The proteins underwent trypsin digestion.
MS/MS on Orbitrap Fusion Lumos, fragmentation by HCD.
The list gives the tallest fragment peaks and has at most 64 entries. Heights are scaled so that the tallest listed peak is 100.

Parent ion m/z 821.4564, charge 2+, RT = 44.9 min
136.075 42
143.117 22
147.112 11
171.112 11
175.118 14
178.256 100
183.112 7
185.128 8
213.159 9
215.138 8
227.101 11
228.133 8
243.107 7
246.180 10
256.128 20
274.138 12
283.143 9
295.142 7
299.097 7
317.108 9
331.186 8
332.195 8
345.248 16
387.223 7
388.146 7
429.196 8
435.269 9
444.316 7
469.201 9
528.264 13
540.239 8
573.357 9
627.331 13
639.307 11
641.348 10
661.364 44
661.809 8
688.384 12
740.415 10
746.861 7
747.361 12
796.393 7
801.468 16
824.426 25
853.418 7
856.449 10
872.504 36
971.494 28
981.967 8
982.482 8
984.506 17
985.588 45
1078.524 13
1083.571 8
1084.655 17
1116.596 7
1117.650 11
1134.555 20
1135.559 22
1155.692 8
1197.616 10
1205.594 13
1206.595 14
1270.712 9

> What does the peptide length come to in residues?
Peptide length = 17 residues.

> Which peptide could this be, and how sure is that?
GLGGSDAVLALDEVVVK
Match probability: 99%

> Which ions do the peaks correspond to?
147.112 [y1], 246.180 [y2], 345.248 [y3], 444.316 [y4], 573.357 [y5], 688.384 [y6], 801.468 [y7], 872.504 [y8], 985.588 [y9], 1084.655 [y10], 1155.692 [y11], 1270.712 [y12], 171.112 [b2], 228.133 [b3], 469.201 [b6-H2O], 540.239 [b7-H2O], 639.307 [b8-H2O], 143.117 [a2], 317.108 [internal GGSD], 429.196 [internal ALDE]

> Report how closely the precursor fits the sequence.
The expected m/z is 821.4565, making the error -0.2 ppm.

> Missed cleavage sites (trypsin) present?
No.

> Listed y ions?
y1, y2, y3, y4, y5, y6, y7, y8, y9, y10, y11 and y12.

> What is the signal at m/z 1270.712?
At m/z 1270.712 the ion is y12, which denotes the last 12 residues (DAVLALDEVVVK), charge 1+.